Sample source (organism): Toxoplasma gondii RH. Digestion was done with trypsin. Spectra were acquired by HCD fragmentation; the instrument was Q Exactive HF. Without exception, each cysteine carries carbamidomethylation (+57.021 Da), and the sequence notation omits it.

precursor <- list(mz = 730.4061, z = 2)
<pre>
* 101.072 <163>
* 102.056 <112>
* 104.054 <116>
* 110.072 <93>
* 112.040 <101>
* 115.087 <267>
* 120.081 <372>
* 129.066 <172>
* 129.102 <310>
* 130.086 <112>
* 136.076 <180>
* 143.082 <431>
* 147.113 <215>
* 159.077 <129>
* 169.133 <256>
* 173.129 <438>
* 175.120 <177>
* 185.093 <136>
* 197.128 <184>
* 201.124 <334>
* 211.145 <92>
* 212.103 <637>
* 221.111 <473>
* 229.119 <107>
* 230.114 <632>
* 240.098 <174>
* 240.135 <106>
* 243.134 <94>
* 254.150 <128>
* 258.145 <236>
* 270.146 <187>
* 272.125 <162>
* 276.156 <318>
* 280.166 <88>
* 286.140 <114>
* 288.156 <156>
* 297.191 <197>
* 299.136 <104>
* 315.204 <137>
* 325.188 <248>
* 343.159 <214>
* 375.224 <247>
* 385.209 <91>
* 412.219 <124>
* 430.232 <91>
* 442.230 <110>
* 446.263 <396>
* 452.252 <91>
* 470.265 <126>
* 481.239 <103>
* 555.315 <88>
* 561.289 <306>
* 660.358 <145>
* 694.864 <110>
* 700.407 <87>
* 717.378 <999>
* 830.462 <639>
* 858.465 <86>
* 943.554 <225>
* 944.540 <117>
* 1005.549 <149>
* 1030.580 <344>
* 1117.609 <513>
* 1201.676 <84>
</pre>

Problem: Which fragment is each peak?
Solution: y1+ +K 147.113, y2+ +E 276.156, y3+ +V 375.224, y4+ +A 446.263, y5+ +D 561.289, y6+ +V 660.358, y7+ +G 717.378, y8+ +L 830.462, y9+ +L 943.554, y10+ +S 1030.580, y11+ +S 1117.609, b2+ +AA 143.082, b3+ +S 230.114, b5+ +LS 430.232, y1-H2O+ 129.102, y1-NH3+ 130.086, y2-H2O+ 258.145, b3-H2O+ 212.103, b4-H2O+ 325.188, b5-H2O+ 412.219, a2+ 115.087, internal-AS 159.077, internal-SL-CO 173.129, internal-SL 201.124, internal-VE 229.119, internal-SLS-H2O 270.146, internal-GVD 272.125, internal-VDA 286.140, internal-SLS 288.156, internal-GVDA 343.159, internal-LGVD 385.209, immonium E 102.056

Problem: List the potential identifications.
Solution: AASLSSLLGVDAVEK, probability 99%

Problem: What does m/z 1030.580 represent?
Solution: The peak at m/z 1030.580 is assigned to y10+, which represents the last 10 residues (SLLGVDAVEK), charge 1+.

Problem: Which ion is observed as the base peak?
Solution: Identity of m/z 717.378: y7+ - the last 7 residues (GVDAVEK), charge 1+.

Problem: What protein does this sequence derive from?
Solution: Cyst matrix protein (BN1205_017540, B9Q5Z1), residues 329 to 343.